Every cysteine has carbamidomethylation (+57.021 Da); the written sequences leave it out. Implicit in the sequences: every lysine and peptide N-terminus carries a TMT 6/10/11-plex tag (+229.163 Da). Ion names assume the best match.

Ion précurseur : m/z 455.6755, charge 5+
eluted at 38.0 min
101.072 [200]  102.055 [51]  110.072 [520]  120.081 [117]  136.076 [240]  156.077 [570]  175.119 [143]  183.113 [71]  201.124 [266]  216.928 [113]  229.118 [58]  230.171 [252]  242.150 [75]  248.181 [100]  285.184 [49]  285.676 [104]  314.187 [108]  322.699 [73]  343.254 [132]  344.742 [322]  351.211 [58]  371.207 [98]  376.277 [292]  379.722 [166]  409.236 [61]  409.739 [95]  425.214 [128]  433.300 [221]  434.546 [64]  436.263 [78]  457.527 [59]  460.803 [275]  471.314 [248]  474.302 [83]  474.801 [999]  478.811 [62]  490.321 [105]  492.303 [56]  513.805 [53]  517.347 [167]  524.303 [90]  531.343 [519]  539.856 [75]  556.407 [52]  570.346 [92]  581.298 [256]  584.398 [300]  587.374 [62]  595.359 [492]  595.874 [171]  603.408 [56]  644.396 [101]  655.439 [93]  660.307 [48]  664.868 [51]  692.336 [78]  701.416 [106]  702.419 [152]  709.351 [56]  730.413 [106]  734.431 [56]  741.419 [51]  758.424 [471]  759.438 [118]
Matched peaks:
101.072  imm. Q
136.076  imm. Y
230.171  whole tag
285.184  y3-H2O++
285.676  y3-NH3++
314.187  y4-NH3++
322.699  y4++
344.742  b2++
351.211  y5++
371.207  y6-NH3++
376.277  y1
379.722  y6++
436.263  y7++
474.801  b4++
531.343  b5++
570.346  y3-NH3
587.374  y3
644.396  y4
701.416  y5
702.419  b8++
Rank 1: TKPYIQVDIGGGQT(-18.01)K 90%
Formula: C95[13C]12H175N22[15N]3O28; Monoisotopic mass: 2273.3352 Da; Precursor error: +2.6 ppm; Bond coverage: 9 of 14; Source protein: Endoplasmic reticulum chaperone BiP (Hspa5, P06761); Species: Rattus norvegicus; Observed mass: 2273.341 Da

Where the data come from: Source organism: Rattus norvegicus. The proteins were cleaved with trypsin. For these measurements the instrument was Q Exactive HF and fragmentation was done by HCD.